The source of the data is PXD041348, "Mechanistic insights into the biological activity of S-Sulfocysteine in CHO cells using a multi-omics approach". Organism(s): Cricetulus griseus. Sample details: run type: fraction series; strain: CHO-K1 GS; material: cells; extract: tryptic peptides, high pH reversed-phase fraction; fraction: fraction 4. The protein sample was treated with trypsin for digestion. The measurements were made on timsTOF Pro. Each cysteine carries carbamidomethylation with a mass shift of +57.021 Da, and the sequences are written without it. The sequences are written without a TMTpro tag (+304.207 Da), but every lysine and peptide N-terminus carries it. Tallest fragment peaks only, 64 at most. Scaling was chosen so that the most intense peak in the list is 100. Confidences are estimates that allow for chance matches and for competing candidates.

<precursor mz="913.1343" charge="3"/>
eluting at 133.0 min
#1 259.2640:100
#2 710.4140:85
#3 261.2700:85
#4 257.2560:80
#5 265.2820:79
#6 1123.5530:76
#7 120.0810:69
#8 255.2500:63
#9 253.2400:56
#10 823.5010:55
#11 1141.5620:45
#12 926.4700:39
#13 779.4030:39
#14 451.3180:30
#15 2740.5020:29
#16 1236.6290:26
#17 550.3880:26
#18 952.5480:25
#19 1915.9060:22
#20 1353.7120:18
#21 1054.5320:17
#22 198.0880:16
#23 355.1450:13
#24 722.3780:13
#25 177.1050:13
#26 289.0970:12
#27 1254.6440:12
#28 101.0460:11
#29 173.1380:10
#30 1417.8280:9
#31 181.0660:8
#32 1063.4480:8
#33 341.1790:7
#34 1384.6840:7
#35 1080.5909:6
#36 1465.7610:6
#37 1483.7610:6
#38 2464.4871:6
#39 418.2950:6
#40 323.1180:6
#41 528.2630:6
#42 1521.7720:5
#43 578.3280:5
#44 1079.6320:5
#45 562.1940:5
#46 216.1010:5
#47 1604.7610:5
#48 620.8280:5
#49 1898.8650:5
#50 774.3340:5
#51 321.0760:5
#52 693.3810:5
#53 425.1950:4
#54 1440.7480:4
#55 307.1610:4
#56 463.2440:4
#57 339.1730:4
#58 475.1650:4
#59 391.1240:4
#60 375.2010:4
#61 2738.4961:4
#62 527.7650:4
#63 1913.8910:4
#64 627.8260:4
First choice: LCGSGFQSIVSGCQEICVK (99%)
PTMs: only the fixed ones | Monoisotopic mass: 2736.3894 Da | Mass error: -3.0 ppm | Share of listed intensity explained: 46% | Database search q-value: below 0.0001 | Residues whose order the peaks leave open: G3-S4, G12-C13
Peaks accounted for:
  451.3180 y1+
  550.3880 y2+
  710.4140 y3+
  823.5010 y4+
  952.5480 y5+
  1080.5909 y6+
  1384.6840 y9+
  1483.7610 y10+
  418.2950 b1+
  578.3280 b2+
  722.3780 b4+
  779.4030 b5+
  926.4700 b6+
  1054.5320 b7+
  1141.5620 b8+
  1254.6440 b9+
  1353.7120 b10+
  1440.7480 b11+
  1123.5530 b8-H2O+
  1236.6290 b9-H2O+
  289.0970 internal-CQ
  120.0810 imm F